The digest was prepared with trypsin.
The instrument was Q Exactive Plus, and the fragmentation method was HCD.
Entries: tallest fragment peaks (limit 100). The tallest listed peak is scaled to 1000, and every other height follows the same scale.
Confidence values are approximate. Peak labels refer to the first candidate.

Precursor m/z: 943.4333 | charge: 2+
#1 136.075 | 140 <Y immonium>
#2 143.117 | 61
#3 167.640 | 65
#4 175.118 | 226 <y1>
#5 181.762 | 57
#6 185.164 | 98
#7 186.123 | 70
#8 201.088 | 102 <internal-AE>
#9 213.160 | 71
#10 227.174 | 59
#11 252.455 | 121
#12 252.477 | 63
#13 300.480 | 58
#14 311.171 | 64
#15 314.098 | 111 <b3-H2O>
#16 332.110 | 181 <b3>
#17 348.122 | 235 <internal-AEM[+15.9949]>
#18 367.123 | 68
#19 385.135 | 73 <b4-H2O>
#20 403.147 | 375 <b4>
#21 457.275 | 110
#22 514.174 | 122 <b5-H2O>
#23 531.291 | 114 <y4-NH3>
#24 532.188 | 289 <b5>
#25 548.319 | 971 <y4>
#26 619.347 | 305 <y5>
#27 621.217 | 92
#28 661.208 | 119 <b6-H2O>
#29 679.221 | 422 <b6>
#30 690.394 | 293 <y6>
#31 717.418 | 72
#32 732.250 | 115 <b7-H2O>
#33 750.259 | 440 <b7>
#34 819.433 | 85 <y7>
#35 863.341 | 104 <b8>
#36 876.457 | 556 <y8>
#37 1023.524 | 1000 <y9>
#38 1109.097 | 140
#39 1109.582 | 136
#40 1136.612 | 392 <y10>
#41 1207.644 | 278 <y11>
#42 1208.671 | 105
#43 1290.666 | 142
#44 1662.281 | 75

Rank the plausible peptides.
{"[+42.0106]-SSDAEM[+15.9949]AIFGEAAPYLR": "99%"}

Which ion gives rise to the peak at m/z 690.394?
It is y6 at m/z 690.394: the last 6 residues (AAPYLR), charge 1+.

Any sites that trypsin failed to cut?
No, none.

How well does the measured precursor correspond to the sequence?
The theoretical m/z is 943.4355, which gives an error of -2.3 ppm.